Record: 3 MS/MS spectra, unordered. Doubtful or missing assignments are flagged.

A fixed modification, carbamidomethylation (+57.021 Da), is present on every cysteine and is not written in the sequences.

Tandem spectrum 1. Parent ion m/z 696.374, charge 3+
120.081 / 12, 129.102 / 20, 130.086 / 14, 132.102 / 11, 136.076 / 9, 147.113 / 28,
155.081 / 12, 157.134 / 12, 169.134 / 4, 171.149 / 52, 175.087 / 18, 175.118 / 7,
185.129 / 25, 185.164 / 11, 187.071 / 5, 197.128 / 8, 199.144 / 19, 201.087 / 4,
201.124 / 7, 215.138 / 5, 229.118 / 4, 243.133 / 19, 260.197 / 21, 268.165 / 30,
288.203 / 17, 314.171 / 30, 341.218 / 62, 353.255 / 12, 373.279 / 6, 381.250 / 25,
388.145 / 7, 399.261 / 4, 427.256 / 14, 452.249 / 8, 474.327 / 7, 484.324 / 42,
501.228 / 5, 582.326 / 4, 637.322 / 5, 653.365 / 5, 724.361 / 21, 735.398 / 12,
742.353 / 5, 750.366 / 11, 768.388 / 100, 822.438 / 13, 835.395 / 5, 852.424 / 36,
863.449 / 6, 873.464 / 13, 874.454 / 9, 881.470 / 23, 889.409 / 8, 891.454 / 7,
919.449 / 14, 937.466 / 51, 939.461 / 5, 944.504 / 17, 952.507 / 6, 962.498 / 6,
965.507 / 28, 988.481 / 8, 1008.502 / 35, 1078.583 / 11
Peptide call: VVPGLLGGSADLAS[+27.9949]SNM[+15.9949]TLLK 0.40
Peak identities:
129.102	y1-H2O
130.086	y1-NH3
147.113	y1
171.149	a2
199.144	b2
260.197	y2
268.165	int PGL
341.218	int GLLG
373.279	y3
381.250	int PGLL
388.145	int AS[+27.9949]SN
474.327	y4
822.438	y7
873.464	y8-CH4SO
919.449	y8-H2O
937.466	y8
944.504	y9-CH4SO
1008.502	y9

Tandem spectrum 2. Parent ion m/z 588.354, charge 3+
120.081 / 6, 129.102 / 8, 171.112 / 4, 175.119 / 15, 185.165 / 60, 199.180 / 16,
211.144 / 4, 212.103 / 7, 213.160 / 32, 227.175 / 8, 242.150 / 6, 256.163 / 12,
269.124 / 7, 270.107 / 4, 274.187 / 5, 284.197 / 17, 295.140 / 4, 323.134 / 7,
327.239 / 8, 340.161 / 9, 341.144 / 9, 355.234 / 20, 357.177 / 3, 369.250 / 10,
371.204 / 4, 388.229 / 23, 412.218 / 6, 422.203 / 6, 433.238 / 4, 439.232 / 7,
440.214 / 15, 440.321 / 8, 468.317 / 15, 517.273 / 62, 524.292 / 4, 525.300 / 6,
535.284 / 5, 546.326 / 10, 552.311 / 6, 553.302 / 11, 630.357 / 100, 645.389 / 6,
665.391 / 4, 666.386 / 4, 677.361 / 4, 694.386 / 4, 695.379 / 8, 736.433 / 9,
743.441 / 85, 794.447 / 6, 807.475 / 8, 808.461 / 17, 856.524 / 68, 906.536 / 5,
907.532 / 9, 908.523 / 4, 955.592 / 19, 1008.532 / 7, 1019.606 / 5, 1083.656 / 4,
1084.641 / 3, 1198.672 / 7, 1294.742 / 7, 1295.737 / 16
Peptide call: LVAALPN[+0.9840]GAVLLLENVR 0.85
Modified residues: deamidation on N7
Formula: C80H139N21O23
Theoretical neutral mass: 1762.0353 Da
Explained intensity: 78%
From protein: Phosphoglycerate kinase (LOC100831948, I1HI25)
Peak identities:
171.112	int VA
175.119	y1
185.165	a2
199.180	int LL-CO
211.144	int LP
213.160	b2
227.175	int LL
242.150	int VAA
256.163	int AAL
270.107	int PN[+0.9840]G
274.187	y2
284.197	b3
327.239	a4
341.144	int PN[+0.9840]GA
355.234	b4
357.177	int LEN
371.204	y3-NH3
388.229	y3
440.214	int PN[+0.9840]GAV
440.321	a5
468.317	b5
517.273	y4
553.302	int PN[+0.9840]GAVL
630.357	y5
743.441	y6
808.461	b9
856.524	y7
907.532	b10
955.592	y8
1083.656	y10
1198.672	y11
1295.737	y12

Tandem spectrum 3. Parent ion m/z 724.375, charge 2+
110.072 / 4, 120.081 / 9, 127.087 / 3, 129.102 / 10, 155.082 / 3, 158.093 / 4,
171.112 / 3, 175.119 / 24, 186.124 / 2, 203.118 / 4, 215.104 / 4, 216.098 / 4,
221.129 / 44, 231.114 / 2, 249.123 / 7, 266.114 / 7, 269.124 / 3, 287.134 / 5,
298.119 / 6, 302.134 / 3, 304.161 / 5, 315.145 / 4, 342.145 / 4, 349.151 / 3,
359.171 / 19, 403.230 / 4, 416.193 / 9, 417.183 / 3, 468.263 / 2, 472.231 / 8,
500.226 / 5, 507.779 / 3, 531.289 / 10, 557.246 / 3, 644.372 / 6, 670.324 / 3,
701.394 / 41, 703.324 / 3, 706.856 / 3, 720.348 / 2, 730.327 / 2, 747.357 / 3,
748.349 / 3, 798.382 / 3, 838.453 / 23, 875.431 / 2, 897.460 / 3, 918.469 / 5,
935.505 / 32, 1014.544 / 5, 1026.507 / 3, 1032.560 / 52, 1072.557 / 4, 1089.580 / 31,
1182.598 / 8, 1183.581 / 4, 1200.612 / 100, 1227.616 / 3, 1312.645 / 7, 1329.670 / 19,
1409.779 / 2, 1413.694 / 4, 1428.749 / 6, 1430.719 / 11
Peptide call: T[-18.0106]FQGPPHGIQVER 0.50
Peak identities:
110.072	immonium H
120.081	immonium F
127.087	int GP-CO
155.082	int GP
158.093	y1-NH3
171.112	int GI
175.119	y1
203.118	a2
231.114	b2
287.134	y2-NH3
304.161	y2
342.145	b3-NH3
359.171	b3
403.230	y3
416.193	b4
507.779	y9-H2O^2
531.289	y4
644.372	y5
701.394	y6
730.327	b7-NH3
747.357	b7
838.453	y7
935.505	y8
1014.544	y9-H2O
1032.560	y9
1072.557	y10-NH3
1089.580	y10
1200.612	y11-NH3

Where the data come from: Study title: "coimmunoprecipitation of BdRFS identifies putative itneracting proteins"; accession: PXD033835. The material is from Brachypodium distachyon. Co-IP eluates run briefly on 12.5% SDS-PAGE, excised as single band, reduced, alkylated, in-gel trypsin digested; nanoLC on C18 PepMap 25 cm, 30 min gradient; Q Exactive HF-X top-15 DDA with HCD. Digestion: trypsin. Charge deconvolution was applied to those fragments whose charge was readable.